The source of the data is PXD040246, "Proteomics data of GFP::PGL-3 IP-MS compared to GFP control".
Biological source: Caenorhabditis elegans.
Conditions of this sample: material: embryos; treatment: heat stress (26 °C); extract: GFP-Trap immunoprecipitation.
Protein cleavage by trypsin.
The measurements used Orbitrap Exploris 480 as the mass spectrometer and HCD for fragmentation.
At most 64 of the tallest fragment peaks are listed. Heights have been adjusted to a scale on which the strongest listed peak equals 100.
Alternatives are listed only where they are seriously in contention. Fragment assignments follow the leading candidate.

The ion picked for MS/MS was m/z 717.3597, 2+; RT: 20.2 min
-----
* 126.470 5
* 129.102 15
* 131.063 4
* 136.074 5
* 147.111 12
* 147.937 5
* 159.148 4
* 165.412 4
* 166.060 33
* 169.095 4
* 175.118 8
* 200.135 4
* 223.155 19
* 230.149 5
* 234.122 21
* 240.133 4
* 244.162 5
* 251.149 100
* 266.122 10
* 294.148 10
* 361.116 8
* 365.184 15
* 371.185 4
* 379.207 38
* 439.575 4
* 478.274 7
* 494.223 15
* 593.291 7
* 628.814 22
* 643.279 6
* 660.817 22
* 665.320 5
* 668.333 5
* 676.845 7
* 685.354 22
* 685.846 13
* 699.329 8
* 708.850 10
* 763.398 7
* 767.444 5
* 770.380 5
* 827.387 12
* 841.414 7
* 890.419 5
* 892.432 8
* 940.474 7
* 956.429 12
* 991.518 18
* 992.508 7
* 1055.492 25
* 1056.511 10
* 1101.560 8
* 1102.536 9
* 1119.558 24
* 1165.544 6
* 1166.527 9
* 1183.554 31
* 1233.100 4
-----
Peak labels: 147.111 = y1 +K; 294.148 = y2 +M(ox); 365.184 = y3 +A; 494.223 = y4 +E; 593.291 = y5 +V; 827.387 = y7 +YA; 956.429 = y8 +E; 1055.492 = y9 +V; 1183.554 = y10 +Q; 660.817 = y11++ +H; 251.149 = b2 +LH; 379.207 = b3 +Q; 478.274 = b4 +V; 770.380 = b6 +EY; 841.414 = b7 +A; 940.474 = b8 +V; 129.102 = y1-H2O; 230.149 = y2-CH4SO; 763.398 = y7-CH4SO; 892.432 = y8-CH4SO; 1119.558 = y10-CH4SO; 1165.544 = y10-H2O; 1166.527 = y10-NH3; 628.814 = y11-CH4SO++; 223.155 = a2; 685.354 = parent-CH4SO++; 708.850 = parent-NH3++; 266.122 = internal-HQ; 136.074 = Y immonium
Sequences that fit:
1. LHQVEYAVEAM(ox)K (prob. 99%)
PTMs: oxidation on M11
Elemental formula: C63H100N16O20S
Calculated mass: 1432.7021 Da
Error: +1.9 ppm
Protein: Proteasome subunit alpha type-1 (pas-6, O44156)
Taxon: Caenorhabditis elegans
Order taken from the database: none